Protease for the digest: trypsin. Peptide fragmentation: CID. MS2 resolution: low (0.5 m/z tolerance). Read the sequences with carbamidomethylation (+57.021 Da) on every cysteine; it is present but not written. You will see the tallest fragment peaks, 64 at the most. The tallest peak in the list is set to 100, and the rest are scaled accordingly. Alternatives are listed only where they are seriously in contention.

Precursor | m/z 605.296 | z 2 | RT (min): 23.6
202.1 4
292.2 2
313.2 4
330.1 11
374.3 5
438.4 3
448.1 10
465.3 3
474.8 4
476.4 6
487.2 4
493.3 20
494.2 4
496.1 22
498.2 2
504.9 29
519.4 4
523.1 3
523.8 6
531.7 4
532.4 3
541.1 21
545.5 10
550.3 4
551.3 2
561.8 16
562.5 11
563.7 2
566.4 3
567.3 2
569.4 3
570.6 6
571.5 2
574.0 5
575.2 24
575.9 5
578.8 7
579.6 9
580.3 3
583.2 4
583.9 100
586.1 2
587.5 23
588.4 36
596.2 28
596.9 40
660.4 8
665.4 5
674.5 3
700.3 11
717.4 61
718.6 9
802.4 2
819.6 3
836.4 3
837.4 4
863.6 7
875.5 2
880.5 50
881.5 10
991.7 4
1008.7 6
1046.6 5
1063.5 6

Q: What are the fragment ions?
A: 202.1: b(2), 313.2: b(3)-NH3, 330.1: b(3), 374.3: y(3), 465.3: a(4), 493.3: b(4), 494.2: b(4)+i, 504.9: y(8)(2+), 545.5: y(4), 550.3: b(5), 561.8: y(9)(2+), 596.2: precursor-H2O(2+), 660.4: y(5), 665.4: b(6), 700.3: y(6)-NH3, 717.4: y(6), 718.6: y(6)+i, 836.4: b(7), 880.5: y(7), 881.5: y(7)+i, 1046.6: b(9)-NH3, 1063.5: b(9)

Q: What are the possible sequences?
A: SNQYGDK[Carbamyl]NLK
How sure: 90%
Not ruled out: -

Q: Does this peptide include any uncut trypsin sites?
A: No site was missed.

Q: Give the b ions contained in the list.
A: b2, b3, b4, b5, b6, b7 and b9.

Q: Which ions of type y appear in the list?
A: y3, y4, y5, y6, y7, y8 and y9.